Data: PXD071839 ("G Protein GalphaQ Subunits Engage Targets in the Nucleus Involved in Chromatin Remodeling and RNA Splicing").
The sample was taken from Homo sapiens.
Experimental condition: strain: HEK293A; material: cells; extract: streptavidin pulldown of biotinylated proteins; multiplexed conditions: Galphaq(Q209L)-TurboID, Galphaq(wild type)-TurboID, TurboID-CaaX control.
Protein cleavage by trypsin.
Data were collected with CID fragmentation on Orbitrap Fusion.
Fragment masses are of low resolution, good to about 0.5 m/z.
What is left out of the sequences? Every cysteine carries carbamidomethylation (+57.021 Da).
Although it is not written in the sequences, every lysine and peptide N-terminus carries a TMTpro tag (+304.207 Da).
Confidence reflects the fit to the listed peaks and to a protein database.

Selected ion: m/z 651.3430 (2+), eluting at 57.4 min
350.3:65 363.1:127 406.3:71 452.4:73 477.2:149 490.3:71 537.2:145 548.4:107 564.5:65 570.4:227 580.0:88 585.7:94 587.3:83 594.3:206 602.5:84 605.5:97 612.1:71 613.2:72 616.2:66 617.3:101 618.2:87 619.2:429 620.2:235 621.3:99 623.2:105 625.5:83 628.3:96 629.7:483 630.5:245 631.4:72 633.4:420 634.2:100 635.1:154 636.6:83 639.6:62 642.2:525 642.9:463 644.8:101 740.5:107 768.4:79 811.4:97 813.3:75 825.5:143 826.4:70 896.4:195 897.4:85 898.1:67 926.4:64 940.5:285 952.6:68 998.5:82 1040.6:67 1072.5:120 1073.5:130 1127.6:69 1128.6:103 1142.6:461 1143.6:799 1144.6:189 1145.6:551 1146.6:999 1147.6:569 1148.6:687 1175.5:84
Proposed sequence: TAAGYGTNSR
Reliability: fairly high, 90%
Calculated monoisotopic mass: 1300.6696 Da
Mass error: +1.4 ppm
Organism: Homo sapiens
Residues the ladder does not order: G6-T7
Explained peaks:
* 406.3 = b1
* 477.2 = y4 or b2
* 548.4 = b3
* 587.3 = b4-H2O
* 605.5 = b4
* 642.2 = parent-H2O++
* 768.4 = b5
* 825.5 = b6 or y8
* 896.4 = y9
* 897.4 = y9 isotope
* 926.4 = b7
* 1040.6 = b8
* 1127.6 = b9